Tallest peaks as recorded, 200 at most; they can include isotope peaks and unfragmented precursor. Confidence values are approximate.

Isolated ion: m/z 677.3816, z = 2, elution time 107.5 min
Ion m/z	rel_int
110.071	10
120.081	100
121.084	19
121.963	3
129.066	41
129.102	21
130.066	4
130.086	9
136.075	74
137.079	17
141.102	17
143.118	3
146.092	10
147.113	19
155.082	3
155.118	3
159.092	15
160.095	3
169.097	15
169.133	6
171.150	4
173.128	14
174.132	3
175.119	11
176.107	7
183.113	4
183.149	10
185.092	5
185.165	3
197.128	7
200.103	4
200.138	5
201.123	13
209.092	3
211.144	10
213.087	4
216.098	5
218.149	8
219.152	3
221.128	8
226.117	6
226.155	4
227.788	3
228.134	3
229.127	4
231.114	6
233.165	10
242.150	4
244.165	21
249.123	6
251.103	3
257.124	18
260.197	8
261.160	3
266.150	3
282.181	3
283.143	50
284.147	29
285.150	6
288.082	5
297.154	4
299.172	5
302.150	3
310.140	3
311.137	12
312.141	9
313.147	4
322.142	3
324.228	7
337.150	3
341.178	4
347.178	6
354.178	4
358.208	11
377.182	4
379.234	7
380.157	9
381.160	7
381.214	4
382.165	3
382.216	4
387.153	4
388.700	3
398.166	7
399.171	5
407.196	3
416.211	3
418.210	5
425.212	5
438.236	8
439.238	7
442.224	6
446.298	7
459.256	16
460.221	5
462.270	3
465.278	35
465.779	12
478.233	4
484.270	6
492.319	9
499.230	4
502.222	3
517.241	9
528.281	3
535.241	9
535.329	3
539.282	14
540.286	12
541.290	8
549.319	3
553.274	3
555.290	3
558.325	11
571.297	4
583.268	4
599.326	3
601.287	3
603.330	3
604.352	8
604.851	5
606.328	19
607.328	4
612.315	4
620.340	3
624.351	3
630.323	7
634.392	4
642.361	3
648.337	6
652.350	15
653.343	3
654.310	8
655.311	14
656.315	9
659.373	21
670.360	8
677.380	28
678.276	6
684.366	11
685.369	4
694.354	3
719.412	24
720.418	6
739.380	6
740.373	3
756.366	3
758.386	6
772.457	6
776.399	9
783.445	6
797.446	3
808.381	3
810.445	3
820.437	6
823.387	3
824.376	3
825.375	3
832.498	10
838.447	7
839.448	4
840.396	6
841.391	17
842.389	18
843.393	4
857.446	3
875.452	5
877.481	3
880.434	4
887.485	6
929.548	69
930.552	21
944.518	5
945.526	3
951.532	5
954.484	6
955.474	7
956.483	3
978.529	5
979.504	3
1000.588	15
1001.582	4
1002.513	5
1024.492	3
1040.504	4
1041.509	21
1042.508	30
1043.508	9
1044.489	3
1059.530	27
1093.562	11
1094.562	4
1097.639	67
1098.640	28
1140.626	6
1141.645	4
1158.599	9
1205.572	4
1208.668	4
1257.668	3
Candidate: GAQPAPLLC(+57.02)SVLK
Match confidence: confident, 99%
PTMs: carbamidomethylation on C9
Elemental formula: C60H104N16O17S
Calculated mass: 1352.7486 Da
Share of listed intensity explained: 30%
Bond coverage: 10 of 12
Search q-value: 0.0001
From protein: Leucine-rich repeat-containing protein 41 (Lrrc41, Q8K1C9)
Position in protein: 594-606
Interpreted peaks:
m/z 129.07: b2
m/z 129.10: y1-18
m/z 130.09: y1-17
m/z 147.11: y1
m/z 229.13: a3
m/z 257.12: b3
m/z 260.20: y2
m/z 266.15: int. PAP
m/z 282.18: int. APL
m/z 297.15: int. AQP
m/z 324.23: int. PLL
m/z 337.15: b4-17
m/z 354.18: b4
m/z 379.23: int. PAPL
m/z 425.21: b5
m/z 446.30: y4
m/z 460.22: int. LC(+57.02)SV
m/z 465.28: y8^2
m/z 465.78: y8^2 isotope
m/z 492.32: int. PAPLL
m/z 549.32: y10^2
m/z 604.35: y11-18^2
m/z 604.85: y11-18^2 isotope
m/z 606.33: y5
m/z 607.33: y5 isotope
m/z 652.35: int. PAPLLC(+57.02)
m/z 670.36: int. PLLC(+57.02)SV
m/z 677.38: parent^2
m/z 719.41: y6
m/z 720.42: y6 isotope
m/z 832.50: y7
m/z 929.55: y8
m/z 930.55: y8 isotope
m/z 1000.59: y9
m/z 1097.64: y10
m/z 1098.64: y10 isotope
m/z 1208.67: y11-17
Looks chimeric with: FYSLWDTGYAK, charge 2, m/z 675.82; its peaks: y2 218.15, b2 311.14, y3 381.21, y4 438.24, y5 539.28, y6 654.31, y9 1040.50

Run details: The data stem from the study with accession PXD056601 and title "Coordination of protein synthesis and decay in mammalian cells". The sample under study is from Mus musculus. FASP digestion (TCEP reduction, iodoacetamide alkylation, trypsin/LysC), C18 StageTip desalting; nanoLC on 50 cm C18 column, 150 min gradient, Orbitrap Exploris 480, data-dependent HCD acquisition, label-free quantification. The digesting enzyme was trypsin. Precursors were fragmented using HCD; instrument: Orbitrap Exploris 480.